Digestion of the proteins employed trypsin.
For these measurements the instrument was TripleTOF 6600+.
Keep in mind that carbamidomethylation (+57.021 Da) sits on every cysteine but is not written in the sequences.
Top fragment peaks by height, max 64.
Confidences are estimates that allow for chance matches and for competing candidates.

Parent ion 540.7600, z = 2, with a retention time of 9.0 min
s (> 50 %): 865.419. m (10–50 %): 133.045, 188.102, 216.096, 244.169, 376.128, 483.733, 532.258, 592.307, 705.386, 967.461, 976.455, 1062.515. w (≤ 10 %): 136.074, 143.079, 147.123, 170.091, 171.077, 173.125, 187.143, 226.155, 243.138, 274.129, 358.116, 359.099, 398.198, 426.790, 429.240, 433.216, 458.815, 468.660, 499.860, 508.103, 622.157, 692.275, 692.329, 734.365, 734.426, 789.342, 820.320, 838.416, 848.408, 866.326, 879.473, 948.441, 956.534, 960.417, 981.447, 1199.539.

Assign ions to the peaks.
{"244.17": "y2 +PK", "429.24": "y5 +GGA", "592.31": "y6 +Y", "705.39": "y7 +I", "865.42": "y8 +C", "433.22": "y8 2+", "483.73": "y9 2+ +T", "216.10": "b2 +NT", "376.13": "b3 +C", "226.16": "y2-H2O", "848.41": "y8-NH3", "948.44": "y9-H2O", "358.12": "b3-H2O", "359.10": "b3-NH3", "692.28": "b6-NH3", "820.32": "b8-NH3", "188.10": "a2", "532.26": "precursor-NH3 2+", "136.07": "immonium Y"}

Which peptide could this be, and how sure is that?
NTCIYGGAPK (prob. 99%)

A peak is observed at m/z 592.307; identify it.
The annotation at m/z 592.307 is y6, which stands for the last 6 residues (YGGAPK), charge 1+.

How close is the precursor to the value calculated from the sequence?
The theoretical m/z is 540.7608, which gives an error of -1.4 ppm.